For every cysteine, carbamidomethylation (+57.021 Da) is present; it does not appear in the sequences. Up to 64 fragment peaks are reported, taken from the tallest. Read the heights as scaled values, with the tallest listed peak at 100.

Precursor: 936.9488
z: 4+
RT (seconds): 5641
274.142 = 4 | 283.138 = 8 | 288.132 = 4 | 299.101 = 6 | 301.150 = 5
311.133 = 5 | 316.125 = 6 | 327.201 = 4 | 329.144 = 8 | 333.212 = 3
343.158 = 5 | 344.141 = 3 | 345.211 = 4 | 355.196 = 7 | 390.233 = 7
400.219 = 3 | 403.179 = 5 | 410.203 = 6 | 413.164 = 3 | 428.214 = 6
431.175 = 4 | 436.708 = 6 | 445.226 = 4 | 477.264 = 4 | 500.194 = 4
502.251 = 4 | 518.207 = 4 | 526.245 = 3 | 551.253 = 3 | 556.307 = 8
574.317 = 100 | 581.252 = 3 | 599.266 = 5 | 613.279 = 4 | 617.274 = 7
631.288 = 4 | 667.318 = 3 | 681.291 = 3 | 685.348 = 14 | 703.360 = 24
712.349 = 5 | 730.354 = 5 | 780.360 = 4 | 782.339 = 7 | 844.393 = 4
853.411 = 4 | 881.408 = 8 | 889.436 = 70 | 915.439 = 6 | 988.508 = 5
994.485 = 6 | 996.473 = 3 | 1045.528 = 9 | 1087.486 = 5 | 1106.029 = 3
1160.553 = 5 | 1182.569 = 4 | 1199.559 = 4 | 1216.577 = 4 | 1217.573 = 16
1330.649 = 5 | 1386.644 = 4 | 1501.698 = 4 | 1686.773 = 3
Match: VSSVEDLNANGFSTLTTQAHQDVIGN[Deamidated]GVWEPSGSVK, probability 0.98
Precursor error: -6.8 ppm
Organism: Nitrospira moscoviensis
Observed mass: 3743.766 Da
Residues the ladder does not order: V1-S3, V4-E5, N10-L15, T16-V23, S34-K36
Marked peaks:
274.142 b3
283.138 internal TQA-H2O
288.132 internal WE-CO
301.150 internal TQA
316.125 internal WE
329.144 internal GN[Deamidated]GV
333.212 y3
343.158 internal DLN
344.141 internal VED
355.196 b4-H2O
390.233 y4
403.179 internal SSVE
428.214 internal PSGSV
431.175 internal SVED
436.708 y8-NH3 2+
445.226 y8 2+
477.264 y5
502.251 b5
556.307 y6-H2O
574.317 y6
599.266 b6-H2O
617.274 b6
685.348 y7-H2O
703.360 y7
712.349 b7-H2O
730.354 b7
844.393 b8
889.436 y8
915.439 b9
988.508 y9
996.473 y19-NH3 2+
1045.528 y10
1106.029 y21 2+
1160.553 y11
1199.559 y12-H2O
1217.573 y12
1330.649 y13

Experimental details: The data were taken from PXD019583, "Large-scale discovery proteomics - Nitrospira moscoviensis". The biological source of the sample is Nitrospira moscoviensis. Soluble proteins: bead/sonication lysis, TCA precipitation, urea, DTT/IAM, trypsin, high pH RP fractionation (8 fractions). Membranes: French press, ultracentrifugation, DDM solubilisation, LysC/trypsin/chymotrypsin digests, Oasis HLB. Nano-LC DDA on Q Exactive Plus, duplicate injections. The proteins had been digested by trypsin.